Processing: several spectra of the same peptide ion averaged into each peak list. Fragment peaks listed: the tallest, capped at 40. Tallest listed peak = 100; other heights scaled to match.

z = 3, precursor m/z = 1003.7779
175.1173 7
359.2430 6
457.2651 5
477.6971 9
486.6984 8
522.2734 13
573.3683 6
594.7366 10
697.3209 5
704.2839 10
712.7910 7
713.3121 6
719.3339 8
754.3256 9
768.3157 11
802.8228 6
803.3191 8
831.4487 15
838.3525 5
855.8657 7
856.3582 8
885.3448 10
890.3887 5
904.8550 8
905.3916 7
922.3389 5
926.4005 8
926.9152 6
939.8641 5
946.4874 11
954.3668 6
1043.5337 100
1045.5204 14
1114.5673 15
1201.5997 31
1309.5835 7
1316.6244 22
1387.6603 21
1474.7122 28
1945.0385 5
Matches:
#1 (+144.10)-RSS(+79.97)SNESFSSNQSADSAPDEETLALR: tentative
#2 (+144.10)-RS(+79.97)SSNESFSSNQSADSAPDEETLALR: speculative
#3 (+144.10)-RSSS(+79.97)NESFSSNQSADSAPDEETLALR: speculative
Positional isomers that this scan does not fully resolve.
Species: Mus musculus
Assignments for the first candidate: y1 +R = 175.1173 | y3 +AL = 359.2430 | y5 +TL = 573.3683 | y7 +EE = 831.4487 | y8 +D = 946.4874 | y9 +P = 1043.5337 | y9++ = 522.2734 | y10 +A = 1114.5673 | y11 +S = 1201.5997 | y12 +D = 1316.6244 | y13 +A = 1387.6603 | y14 +S = 1474.7122 | b6 = 885.3448 | b7++ +S = 486.6984 | b11++ = 704.2839 | b12++ +Q = 768.3157 | b15++ +SAD = 904.8550 | b3-H3PO4 = 457.2651 | b7-H2O = 954.3668 | b7-H2O++ = 477.6971 | b9-H2O++ = 594.7366 | b11-H3PO4 = 1309.5835 | b12-H3PO4++ = 719.3339 | b13-H2O++ = 802.8228 | b13-NH3++ = 803.3191 | b14-H2O++ = 838.3525 | b15-H3PO4++ = 855.8657 | b16-NH3++ = 939.8641 | b15-H3PO4++ 13C = 856.3582

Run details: The sample was sourced from Mus musculus. The fragmentation method was HCD.